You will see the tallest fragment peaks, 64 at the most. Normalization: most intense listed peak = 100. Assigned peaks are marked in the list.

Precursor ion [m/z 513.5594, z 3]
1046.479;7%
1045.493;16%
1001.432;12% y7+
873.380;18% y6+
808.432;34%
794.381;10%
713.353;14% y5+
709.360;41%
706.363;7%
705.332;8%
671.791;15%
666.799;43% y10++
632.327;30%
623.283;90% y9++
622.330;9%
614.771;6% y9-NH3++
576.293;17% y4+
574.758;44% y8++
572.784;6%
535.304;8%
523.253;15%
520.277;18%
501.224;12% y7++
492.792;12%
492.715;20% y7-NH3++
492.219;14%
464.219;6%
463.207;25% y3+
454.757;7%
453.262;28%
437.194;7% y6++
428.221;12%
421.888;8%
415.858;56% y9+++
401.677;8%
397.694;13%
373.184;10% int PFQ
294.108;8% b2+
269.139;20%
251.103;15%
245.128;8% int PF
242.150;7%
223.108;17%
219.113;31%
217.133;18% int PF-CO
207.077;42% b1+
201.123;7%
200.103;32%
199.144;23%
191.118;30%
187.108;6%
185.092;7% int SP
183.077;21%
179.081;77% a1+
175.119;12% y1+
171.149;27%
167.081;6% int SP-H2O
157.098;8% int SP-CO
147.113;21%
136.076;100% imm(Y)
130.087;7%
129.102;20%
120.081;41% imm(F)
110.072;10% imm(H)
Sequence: (carb)-YSPFQC(cam)HIC(cam)QR
Probability correct: 0.99
Bond coverage: 9 of 10; Protein match: Zinc finger protein Rlf (RLF, Q13129); Taxon: Homo sapiens; Order not fixed by the main ion series: C9-Q10

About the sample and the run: The origin of the sample is Homo sapiens. Recorded for this sample: strain: U2OS; treatment: hydroxyurea; time: 24 h; extract: His10-SUMO-2 conjugate purification (denaturing). Proteolysis was carried out with trypsin. Fragment ions were generated by HCD.